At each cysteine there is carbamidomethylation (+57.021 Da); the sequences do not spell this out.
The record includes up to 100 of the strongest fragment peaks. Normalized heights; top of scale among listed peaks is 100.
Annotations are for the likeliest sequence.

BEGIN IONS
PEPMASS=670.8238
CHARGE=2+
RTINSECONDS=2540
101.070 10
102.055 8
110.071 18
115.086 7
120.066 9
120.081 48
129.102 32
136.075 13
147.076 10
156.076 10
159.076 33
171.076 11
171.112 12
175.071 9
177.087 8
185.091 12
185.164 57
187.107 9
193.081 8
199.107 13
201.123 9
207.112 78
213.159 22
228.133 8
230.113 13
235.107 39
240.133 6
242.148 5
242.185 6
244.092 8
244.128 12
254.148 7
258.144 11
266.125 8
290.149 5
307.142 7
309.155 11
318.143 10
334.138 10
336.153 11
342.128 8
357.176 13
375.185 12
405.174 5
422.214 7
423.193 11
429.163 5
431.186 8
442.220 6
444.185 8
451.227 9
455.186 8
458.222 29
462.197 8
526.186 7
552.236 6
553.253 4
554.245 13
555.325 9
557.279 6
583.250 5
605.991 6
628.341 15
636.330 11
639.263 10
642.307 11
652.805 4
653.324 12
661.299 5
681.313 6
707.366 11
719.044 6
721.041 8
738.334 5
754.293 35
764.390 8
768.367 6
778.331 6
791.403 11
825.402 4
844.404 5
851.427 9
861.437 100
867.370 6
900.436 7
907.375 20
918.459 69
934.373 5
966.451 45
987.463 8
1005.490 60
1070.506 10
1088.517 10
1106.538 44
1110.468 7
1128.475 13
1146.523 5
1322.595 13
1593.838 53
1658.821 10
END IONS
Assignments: immonium F = 120.081, y2-H2O = 175.071, y2 = 193.081, a2 = 207.112, b2 = 235.107, b3-H2O = 318.143, b3 = 336.153, ISSS internal = 375.185, b4-H2O = 405.174, b9-H2O++ = 422.214, y10-NH3++ = 451.227, b5-H2O = 462.197, y6 = 636.330, y7 = 707.366, y8 = 764.390, b9-NH3 = 844.404, y10-H2O = 900.436, y10 = 918.459, y11 = 1005.490, y12-H2O = 1088.517, y12 = 1106.538
Sequence: SFTSGPGARISSSS (prob. 0.99)
Modified residues: none; Chemical formula: C55H89N17O22; Mass error: -2.8 ppm; Cleavages seen: 7 of 13; Species: Mus musculus

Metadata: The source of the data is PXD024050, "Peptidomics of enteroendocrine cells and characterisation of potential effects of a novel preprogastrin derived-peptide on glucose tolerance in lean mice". Species of origin: Mus musculus. No protease step here; the peptides were measured undigested. Run on Q Exactive.